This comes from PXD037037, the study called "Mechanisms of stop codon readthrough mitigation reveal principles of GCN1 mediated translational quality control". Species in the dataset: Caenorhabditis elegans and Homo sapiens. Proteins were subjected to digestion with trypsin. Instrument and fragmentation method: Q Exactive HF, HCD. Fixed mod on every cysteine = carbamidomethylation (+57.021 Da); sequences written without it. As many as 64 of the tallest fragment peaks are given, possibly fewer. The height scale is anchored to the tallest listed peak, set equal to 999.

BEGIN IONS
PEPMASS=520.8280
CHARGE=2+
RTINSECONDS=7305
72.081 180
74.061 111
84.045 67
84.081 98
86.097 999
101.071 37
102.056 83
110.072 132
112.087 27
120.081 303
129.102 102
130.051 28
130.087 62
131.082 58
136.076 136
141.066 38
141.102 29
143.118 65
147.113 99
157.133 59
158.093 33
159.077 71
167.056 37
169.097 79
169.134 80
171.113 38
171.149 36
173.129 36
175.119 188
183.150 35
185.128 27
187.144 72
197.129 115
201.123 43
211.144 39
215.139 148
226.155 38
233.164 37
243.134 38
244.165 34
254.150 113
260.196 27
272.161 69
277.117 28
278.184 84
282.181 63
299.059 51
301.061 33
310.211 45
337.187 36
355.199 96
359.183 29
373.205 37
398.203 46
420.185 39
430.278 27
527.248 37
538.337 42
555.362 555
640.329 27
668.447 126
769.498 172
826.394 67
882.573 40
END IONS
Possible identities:
* GTLTLPAIVR (almost certain, 99%)
PTMs: none
Calculated monoisotopic mass: 1039.6390 Da
Intensity explained: 64%
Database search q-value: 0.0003
Neutral mass: 1039.641 Da
Fragment ions: {"72.081": "imm. V", "74.061": "imm. T", "86.097": "imm. L/I", "112.087": "imm. R-NH3", "131.082": "a_2", "141.066": "b_2-H2O", "141.102": "int(PA-CO)", "157.133": "int(AI-CO)", "158.093": "y_1-NH3", "159.077": "b_2", "169.097": "int(PA)", "175.119": "y_1", "183.150": "int(LP-CO)", "185.128": "int(AI)", "187.144": "int(TL-CO)", "197.129": "int(TL-H2O)", "211.144": "int(LP)", "215.139": "int(TL)", "244.165": "a_3", "254.150": "b_3-H2O", "272.161": "b_3", "278.184": "y_5++", "282.181": "int(LPA)", "355.199": "b_4-H2O", "373.205": "b_4", "538.337": "y_5-NH3", "555.362": "y_5", "668.447": "y_6", "769.498": "y_7", "882.573": "y_8"}